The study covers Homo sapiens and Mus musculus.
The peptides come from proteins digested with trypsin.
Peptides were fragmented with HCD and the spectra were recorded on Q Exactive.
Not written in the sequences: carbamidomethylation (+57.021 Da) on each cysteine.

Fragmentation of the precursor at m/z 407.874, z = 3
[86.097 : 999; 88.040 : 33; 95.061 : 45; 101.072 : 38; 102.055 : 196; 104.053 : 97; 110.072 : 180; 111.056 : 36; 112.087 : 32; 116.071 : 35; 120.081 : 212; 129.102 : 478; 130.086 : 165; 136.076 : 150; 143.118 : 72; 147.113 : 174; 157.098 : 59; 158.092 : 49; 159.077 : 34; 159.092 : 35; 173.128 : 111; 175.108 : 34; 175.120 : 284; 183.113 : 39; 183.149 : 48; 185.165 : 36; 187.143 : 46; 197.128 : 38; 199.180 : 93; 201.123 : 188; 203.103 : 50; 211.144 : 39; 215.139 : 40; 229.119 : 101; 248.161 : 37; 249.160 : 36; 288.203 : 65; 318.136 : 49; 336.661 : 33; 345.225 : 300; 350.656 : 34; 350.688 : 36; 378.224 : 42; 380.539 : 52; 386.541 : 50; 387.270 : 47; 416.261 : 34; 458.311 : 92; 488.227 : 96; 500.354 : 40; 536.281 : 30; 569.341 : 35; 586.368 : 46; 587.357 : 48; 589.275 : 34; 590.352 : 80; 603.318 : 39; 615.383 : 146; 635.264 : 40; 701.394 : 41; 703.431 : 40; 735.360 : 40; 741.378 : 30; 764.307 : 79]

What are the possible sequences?
MRAEM(ox)ELGLR, probability 0.95

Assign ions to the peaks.
immonium L/I = 86.10, immonium E = 102.06, immonium M = 104.05, immonium R-NH3 = 112.09, y1-NH3 = 158.09, y1 = 175.12, y2 = 288.20, b5^2 = 318.14, y3 = 345.23, p-CH4SO^3 = 386.54, y4 = 458.31, b4 = 488.23, y5-H2O = 569.34, y5 = 587.36, b5 = 635.26, b6 = 764.31

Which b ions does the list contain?
b4, b5 and b6.